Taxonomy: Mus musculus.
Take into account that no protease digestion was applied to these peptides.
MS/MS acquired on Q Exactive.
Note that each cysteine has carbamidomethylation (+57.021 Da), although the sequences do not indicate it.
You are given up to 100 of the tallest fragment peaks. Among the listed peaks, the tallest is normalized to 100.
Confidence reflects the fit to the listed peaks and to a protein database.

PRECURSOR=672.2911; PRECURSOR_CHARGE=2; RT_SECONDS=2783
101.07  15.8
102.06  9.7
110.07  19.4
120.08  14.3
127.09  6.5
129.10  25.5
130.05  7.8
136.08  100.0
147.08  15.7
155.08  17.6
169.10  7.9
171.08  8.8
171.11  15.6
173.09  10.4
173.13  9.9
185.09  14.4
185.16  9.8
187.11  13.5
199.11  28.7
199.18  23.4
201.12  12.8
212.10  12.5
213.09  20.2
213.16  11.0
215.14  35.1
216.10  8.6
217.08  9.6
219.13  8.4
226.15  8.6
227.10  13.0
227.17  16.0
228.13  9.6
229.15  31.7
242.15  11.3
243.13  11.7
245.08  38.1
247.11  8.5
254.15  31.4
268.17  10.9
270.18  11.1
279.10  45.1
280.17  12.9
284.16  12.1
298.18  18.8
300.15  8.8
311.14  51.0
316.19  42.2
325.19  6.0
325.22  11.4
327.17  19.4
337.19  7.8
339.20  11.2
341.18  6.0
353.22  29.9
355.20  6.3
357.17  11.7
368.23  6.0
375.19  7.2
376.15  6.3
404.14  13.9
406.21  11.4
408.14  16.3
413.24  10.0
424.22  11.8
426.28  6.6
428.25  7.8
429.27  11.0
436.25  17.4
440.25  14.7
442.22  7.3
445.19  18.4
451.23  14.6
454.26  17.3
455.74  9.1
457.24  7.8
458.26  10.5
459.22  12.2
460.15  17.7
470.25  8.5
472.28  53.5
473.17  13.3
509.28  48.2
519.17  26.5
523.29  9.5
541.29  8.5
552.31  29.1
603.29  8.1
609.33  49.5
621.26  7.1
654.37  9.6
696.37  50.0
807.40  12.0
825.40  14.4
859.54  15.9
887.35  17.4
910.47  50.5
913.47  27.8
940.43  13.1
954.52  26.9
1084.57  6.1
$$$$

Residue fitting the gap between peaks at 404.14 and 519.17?
Measured gap 115.03 versus residue mass 115.03: a match to aspartate (D).

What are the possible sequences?
[Gln->pyro-Glu]-QEYDESGPSIVH, firm

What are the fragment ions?
101.07: Q immonium; 102.06: E immonium; 110.07: H immonium; 136.08: Y immonium; 213.09: a_2; 280.17: internal PSI-H2O; 298.18: internal PSI; 355.20: internal GPSI; 368.23: y_3; 376.15: a_3; 404.14: b_3; 408.14: internal EYD; 519.17: b_4; 552.31: y_5; 609.33: y_6; 696.37: y_7; 807.40: y_8-H2O; 825.40: y_8; 940.43: y_9

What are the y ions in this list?
y3, y5, y6, y7, y8 and y9.

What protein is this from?
Actin, cytoplasmic 2 (Actg1, P63260), residues 360 to 371 (shared; other genes: 1).

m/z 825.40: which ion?
That's y_8 at m/z 825.40, in other words the last 8 residues (ESGPSIVH), charge 1+.